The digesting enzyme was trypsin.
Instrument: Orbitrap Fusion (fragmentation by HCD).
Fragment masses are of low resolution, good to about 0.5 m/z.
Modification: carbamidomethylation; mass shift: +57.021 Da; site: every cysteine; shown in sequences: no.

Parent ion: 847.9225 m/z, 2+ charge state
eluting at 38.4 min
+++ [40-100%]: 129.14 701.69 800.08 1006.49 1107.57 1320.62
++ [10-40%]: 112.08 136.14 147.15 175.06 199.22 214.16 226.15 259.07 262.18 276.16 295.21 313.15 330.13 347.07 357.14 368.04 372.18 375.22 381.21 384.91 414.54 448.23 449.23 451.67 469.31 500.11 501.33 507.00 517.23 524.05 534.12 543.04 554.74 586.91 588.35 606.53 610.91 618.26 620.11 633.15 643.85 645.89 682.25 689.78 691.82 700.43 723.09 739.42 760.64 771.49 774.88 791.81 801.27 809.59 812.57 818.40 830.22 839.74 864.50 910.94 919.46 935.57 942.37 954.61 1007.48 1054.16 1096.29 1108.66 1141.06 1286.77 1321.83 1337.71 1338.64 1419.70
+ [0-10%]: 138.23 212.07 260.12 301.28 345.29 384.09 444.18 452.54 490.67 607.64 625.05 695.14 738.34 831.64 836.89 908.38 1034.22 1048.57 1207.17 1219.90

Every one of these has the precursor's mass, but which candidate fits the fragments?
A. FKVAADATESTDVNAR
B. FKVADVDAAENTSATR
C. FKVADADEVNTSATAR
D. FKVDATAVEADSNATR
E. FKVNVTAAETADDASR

The answer is E.

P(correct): 99%
Identified fragments:
175.06	y1
262.18	y2
276.16	b2
375.22	b3
448.23	y4
588.35	b5
831.64	b8
864.50	y8
935.57	y9
1006.49	y10
1007.48	y10 isotope
1107.57	y11
1108.66	y11 isotope
1320.62	y13
1419.70	y14